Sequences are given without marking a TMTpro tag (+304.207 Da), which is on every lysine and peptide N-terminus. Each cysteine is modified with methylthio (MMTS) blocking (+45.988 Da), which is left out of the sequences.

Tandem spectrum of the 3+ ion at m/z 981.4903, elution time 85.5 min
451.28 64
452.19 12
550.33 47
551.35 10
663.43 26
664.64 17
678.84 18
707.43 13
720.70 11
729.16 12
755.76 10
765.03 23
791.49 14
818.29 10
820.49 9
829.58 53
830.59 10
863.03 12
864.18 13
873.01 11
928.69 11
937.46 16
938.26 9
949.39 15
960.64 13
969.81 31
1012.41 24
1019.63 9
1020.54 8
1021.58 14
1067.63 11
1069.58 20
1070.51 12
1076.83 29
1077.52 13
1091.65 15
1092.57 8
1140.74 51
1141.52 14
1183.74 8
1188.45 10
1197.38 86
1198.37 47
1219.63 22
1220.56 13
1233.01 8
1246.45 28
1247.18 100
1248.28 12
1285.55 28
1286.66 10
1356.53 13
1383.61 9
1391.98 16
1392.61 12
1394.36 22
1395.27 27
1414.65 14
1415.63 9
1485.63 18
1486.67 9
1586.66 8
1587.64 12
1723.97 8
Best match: ELAEAMAAQHTAESECEQLVK
How sure: very strong
Molecular formula: C111[13C]14H206N28[15N]4O42S3
Matched intensity: 55%
Bond coverage: 15 of 20
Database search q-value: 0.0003
Protein: Nuclear mitotic apparatus protein 1 (NUMA1, Q14980)
Taxon: Homo sapiens
Order not fixed by the main ion series: E1-A5
Labelled peaks:
451.28 64 y1
452.19 12 y1 iso1
550.33 47 y2
551.35 10 y2 iso1
663.43 26 y3
664.64 17 ?
678.84 18 b10^2+
707.43 13 ?
720.70 11 ?
729.16 12 ?
755.76 10 ?
765.03 23 b12^2+
791.49 14 y4
818.29 10 b5
820.49 9 b13-H2O^2+
829.58 53 b13^2+
830.59 10 ?
863.03 12 ?
864.18 13 ?
873.01 11 b14^2+
928.69 11 ?
937.46 16 b15^2+
938.26 9 ?
949.39 15 b6
960.64 13 ?
969.81 31 ?
1012.41 24 b16^2+
1019.63 9 ?
1020.54 8 ?
1021.58 14 ?
1067.63 11 b17-H2O^2+
1069.58 20 y6
1070.51 12 y6 iso1
1076.83 29 ?
1077.52 13 ?
1091.65 15 b8
1092.57 8 b8 iso1
1140.74 51 b18^2+
1141.52 14 ?
1183.74 8 ?
1188.45 10 ?
1197.38 86 b19^2+
1198.37 47 ?
1219.63 22 b9
1220.56 13 b9 iso1
1233.01 8 ?
1246.45 28 ?
1247.18 100 ?
1248.28 12 ?
1285.55 28 y8
1286.66 10 y8 iso1
1356.53 13 b10
1383.61 9 ?
1391.98 16 ?
1392.61 12 ?
1394.36 22 ?
1395.27 27 ?
1414.65 14 y9
1415.63 9 y9 iso1
1485.63 18 y10
1486.67 9 y10 iso1
1586.66 8 y11
1587.64 12 ?
1723.97 8 ?

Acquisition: Sample from Homo sapiens. The sample: strain: neuroblastoma cell line expressing inducible ALK-BirA*; material: cells; extract: streptavidin pull-down of biotinylated proteins. Proteins were cut into peptides with trypsin. Fragmentation by CID; spectra measured on Orbitrap Fusion Lumos. Fragment m/z values are accurate only to about 0.5.